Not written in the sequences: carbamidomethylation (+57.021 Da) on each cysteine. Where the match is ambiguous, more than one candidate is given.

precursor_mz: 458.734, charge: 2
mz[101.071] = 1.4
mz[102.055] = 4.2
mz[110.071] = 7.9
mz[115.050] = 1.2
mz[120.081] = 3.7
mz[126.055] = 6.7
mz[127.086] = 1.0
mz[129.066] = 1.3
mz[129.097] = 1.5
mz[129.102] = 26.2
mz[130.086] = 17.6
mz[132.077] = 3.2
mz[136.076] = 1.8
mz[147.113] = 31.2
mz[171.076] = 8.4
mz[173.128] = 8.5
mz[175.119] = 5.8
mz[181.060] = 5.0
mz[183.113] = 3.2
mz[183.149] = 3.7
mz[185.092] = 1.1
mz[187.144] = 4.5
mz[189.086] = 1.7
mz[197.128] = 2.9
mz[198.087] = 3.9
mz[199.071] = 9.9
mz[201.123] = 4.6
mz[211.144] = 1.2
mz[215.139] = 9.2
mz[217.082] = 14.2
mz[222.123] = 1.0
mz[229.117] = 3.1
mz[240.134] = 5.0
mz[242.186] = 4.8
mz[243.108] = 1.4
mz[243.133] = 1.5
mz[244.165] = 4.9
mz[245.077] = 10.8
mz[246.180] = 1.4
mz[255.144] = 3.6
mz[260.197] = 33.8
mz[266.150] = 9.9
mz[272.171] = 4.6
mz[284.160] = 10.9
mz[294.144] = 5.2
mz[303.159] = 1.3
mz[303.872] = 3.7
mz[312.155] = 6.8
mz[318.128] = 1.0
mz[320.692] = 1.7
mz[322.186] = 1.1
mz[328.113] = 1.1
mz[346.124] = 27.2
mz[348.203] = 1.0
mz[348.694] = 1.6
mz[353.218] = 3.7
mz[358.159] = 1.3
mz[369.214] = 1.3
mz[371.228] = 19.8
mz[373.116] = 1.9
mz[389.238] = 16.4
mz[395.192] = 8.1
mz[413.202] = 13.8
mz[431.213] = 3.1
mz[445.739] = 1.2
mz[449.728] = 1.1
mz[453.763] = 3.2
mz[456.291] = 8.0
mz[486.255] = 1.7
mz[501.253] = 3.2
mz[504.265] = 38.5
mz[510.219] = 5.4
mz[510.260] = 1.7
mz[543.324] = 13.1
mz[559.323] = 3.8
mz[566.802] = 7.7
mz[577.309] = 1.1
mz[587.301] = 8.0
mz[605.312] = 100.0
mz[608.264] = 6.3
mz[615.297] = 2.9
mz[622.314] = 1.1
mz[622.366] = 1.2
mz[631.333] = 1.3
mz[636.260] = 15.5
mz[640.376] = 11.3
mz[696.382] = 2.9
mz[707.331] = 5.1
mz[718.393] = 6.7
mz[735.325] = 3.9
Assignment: (-17.03)-QSITDELK
Reliability: firm
Modifications: cyclisation to pyroglutamate on the N-terminus; Protein: Sarcolemmal membrane-associated protein (SLMAP, Q14BN4); Stretches of unproven order: Q1-S2
Explained peaks:
mz,ion
101.071,imm(Q)
102.055,imm(E)
129.102,y1-H2O
130.086,y1-NH3
147.113,y1
171.076,a2
173.128,int(SI-CO)
181.060,b2-H2O
183.113,int(SI-H2O)
187.144,int(IT-CO)
189.086,int(TD-CO)
197.128,int(IT-H2O)
199.071,b2
201.123,int(SI)
215.139,int(IT)
217.082,int(TD)
242.186,y2-H2O
243.133,int(EL)
245.077,int(DE)
260.197,y2
284.160,a3
294.144,b3-H2O
303.159,y5++
312.155,b3
328.113,int(TDE-H2O)
346.124,int(TDE)
358.159,int(DEL)
371.228,y3-H2O
389.238,y3
395.192,b4-H2O
413.202,b4
449.728,parent-H2O++
486.255,y4-H2O
504.265,y4
510.219,b5-H2O
587.301,y5-H2O
605.312,y5
718.393,y6

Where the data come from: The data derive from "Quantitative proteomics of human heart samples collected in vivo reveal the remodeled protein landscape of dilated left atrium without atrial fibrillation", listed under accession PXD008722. Sample: Homo sapiens. The sample: material: right atrium biopsy; clinical group: mitral valve regurgitation; fraction: 1. Protein digestion was performed with trypsin. These are HCD spectra acquired on Q Exactive.